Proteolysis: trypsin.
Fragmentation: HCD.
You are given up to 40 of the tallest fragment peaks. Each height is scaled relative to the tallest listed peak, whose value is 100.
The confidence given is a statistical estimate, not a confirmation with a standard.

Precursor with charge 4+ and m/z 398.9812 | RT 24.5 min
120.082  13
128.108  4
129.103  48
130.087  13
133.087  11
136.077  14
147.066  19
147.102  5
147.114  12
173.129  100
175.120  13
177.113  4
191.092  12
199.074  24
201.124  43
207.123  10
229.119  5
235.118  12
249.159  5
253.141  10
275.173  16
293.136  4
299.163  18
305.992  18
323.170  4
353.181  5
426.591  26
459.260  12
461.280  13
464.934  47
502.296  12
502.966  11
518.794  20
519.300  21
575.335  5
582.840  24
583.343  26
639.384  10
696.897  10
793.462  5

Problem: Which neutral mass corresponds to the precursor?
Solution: The neutral mass is 1591.896 Da, from (m/z − 1.00728) × 4.

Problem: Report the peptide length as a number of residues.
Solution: Number of residues: 14.

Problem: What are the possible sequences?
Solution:
1) SIDLKDKYKNIGAK (prob. 0.99)

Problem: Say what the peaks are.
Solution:
- 129.103: y1-18
- 130.087: y1-17
- 136.077: Imm-Y
- 147.114: y1
- 173.129: a2
- 201.124: b2
- 229.119: internal ID
- 275.173: y3
- 426.591: y11(3+)
- 459.260: b12(3+)
- 461.280: y8(2+)
- 464.934: y12(3+)
- 502.296: y5
- 518.794: y9(2+)
- 519.300: y9(2+) 13C
- 582.840: y10(2+)
- 583.343: y10(2+) 13C
- 639.384: y11(2+)
- 696.897: y12(2+)
- 793.462: y7

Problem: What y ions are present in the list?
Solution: y1, y3, y5, y7, y8, y9, y10, y11 and y12.

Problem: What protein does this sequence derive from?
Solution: 60 kDa heat shock protein, mitochondrial (HSPD1, P10809), residues 83 to 96.

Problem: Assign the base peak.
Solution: m/z 173.129 is identified as a2, representing the first 2 residues (SI), charge 1+, minus CO.

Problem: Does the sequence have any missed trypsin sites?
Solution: Missed sites: 3, after K5, K7 and K9.